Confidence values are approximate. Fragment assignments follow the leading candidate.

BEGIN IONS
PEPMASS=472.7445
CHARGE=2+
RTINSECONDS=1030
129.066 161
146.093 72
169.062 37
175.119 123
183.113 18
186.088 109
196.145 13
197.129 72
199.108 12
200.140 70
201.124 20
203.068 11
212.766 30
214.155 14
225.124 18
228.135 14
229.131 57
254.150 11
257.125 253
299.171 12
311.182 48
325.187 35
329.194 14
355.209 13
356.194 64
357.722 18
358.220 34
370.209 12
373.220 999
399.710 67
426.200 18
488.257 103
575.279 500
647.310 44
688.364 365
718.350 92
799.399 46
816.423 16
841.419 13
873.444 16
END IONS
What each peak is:
y(1) +R: 175.119
y(3) +PT: 373.220
y(5) +SD: 575.279
y(6) +L: 688.364
y(7) +Q: 816.423
y(8) +G: 873.444
b(2) +AG: 129.066
b(3) +Q: 257.125
b(4) +L: 370.209
y(3)-18: 355.209
y(3)-17: 356.194
y(7)-17: 799.399
y(7)-18^2: 399.710
a(3): 229.131
int. LS-18: 183.113
int. GQ: 186.088
int. PT: 199.108
int. LS: 201.124
int. SD: 203.068
int. GQL: 299.171
Proposed sequence: AGQLSDPTR [secure]
Mods: none; Precursor error: +2.3 ppm; Intensity explained: 79%; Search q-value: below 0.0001; Protein: Glucose-6-phosphate 1-dehydrogenase (zwf, Q578Q7); Protein's organism: Brucella abortus; Precursor neutral mass: 943.474 Da

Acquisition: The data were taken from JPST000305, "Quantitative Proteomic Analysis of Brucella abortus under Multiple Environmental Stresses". The analysed material came from Brucella abortus. The sample: strain: 104-M; material: cells. Proteolytic enzyme: trypsin. The mass spectrometer was Q Exactive.